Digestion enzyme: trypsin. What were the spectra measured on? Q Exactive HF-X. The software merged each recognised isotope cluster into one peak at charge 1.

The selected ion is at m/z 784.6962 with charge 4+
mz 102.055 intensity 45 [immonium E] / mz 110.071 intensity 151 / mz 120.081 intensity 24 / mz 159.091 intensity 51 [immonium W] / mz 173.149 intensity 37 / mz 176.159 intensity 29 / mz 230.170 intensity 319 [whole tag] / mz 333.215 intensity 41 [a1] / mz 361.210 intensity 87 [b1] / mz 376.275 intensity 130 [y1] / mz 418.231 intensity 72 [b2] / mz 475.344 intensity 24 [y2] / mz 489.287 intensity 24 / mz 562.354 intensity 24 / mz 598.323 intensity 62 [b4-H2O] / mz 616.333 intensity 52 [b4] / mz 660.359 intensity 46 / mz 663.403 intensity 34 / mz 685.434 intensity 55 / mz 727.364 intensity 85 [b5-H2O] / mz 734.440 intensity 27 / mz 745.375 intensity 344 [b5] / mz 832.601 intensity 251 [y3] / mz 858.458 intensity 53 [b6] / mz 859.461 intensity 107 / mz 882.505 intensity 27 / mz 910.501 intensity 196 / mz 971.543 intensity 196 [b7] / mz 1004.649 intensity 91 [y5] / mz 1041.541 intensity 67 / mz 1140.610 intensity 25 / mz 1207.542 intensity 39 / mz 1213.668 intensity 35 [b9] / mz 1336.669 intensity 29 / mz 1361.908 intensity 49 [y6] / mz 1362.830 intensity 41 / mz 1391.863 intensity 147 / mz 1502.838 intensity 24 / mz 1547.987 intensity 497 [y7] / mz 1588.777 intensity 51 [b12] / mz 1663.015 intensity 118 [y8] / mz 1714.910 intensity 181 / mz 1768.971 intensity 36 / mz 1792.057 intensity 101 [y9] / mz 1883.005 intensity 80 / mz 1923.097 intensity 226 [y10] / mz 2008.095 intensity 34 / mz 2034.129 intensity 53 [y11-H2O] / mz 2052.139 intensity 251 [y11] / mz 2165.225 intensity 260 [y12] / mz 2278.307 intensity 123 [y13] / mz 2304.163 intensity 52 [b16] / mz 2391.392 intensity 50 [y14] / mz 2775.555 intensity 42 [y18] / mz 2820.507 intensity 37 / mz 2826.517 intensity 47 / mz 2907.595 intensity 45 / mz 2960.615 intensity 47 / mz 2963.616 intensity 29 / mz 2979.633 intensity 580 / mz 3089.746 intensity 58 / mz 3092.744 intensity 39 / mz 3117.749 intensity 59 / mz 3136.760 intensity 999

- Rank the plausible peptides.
  (tmt)-MGPTELLIEMEDWK(tmt)GDK(tmt)VK(tmt), near certain